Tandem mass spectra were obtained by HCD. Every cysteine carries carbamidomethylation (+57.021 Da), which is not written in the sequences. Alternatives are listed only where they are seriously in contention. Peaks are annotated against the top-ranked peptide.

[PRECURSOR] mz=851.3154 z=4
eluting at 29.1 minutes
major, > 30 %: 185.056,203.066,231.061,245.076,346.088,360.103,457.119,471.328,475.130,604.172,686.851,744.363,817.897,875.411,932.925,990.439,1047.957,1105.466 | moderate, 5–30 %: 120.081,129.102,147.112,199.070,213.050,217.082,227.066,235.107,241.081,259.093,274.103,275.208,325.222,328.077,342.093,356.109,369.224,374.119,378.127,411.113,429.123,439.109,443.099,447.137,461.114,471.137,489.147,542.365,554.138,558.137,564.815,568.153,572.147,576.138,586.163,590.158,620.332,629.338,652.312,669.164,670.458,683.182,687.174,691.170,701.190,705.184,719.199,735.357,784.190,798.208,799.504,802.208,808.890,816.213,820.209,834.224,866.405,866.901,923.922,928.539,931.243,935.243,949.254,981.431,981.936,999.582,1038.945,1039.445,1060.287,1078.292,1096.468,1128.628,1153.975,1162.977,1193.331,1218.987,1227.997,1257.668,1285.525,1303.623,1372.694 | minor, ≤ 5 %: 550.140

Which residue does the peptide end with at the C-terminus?
K, lysine.

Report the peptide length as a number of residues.
29 residues.

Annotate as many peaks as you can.
147.112 -> y1+ +K, 275.208 -> y2+ +K, 471.328 -> y4+ +PV, 542.365 -> y5+ +A, 670.458 -> y6+ +K, 799.504 -> y7+ +E, 928.539 -> y8+ +E, 999.582 -> y9+ +A, 1128.628 -> y10+ +E, 564.815 -> y10++, 1257.668 -> y11+ +E, 629.338 -> y11++, 1372.694 -> y12+ +D, 686.851 -> y12++, 744.363 -> y13++ +D, 817.897 -> y14++ +F, 875.411 -> y15++ +D, 932.925 -> y16++ +D, 990.439 -> y17++ +D, 1047.957 -> y18++ +D, 1105.466 -> y19++ +D, 1162.977 -> y20++ +D, 231.061 -> b2+ +DD, 346.088 -> b3+ +D, 475.130 -> b4+ +E, 604.172 -> b5+ +E, 719.199 -> b6+ +D, 834.224 -> b7+ +D, 949.254 -> b8+ +D, 1078.292 -> b9+ +E, 1193.331 -> b10+ +D, 129.102 -> y1-H2O+, 620.332 -> y11-H2O++, 735.357 -> y13-H2O++, 808.890 -> y14-H2O++, 866.405 -> y15-H2O++, 866.901 -> y15-NH3++, 923.922 -> y16-H2O++, 981.431 -> y17-H2O++, 1038.945 -> y18-H2O++, 1039.445 -> y18-NH3++, 1096.468 -> y19-H2O++, 1153.975 -> y20-H2O++, 1218.987 -> y21-NH3++, 213.050 -> b2-H2O+, 328.077 -> b3-H2O+, 457.119 -> b4-H2O+, 586.163 -> b5-H2O+, 701.190 -> b6-H2O+, 816.213 -> b7-H2O+, 931.243 -> b8-H2O+, 1060.287 -> b9-H2O+, 203.066 -> a2+, 447.137 -> a4+, 217.082 -> internal DE-CO, 227.066 -> internal DE-H2O, 241.081 -> internal EE-H2O, 245.076 -> internal DE, 259.093 -> internal EE, 325.222 -> internal PVK, 342.093 -> internal DDE-H2O, 356.109 -> internal DEE-H2O, 360.103 -> internal DDE, 374.119 -> internal DEE, 378.127 -> internal DDF, 461.114 -> internal DDDD, 489.147 -> internal DDEE, 120.081 -> Imm-F, 981.936 -> y17-H2O++ isotope

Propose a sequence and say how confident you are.
DDDEEDDDEDDDDDDFDDEEAEEKAPVKK
Confidence: firm

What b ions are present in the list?
b2, b3, b4, b5, b6, b7, b8, b9 and b10.

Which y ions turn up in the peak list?
y1, y2, y4, y5, y6, y7, y8, y9, y10, y11, y12, y13, y14, y15, y16, y17, y18, y19 and y20.

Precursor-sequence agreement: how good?
The mass error is -0.6 ppm, as the calculated m/z is 851.3159.

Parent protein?
Nucleophosmin (NPM1, P06748), residues 166 to 194.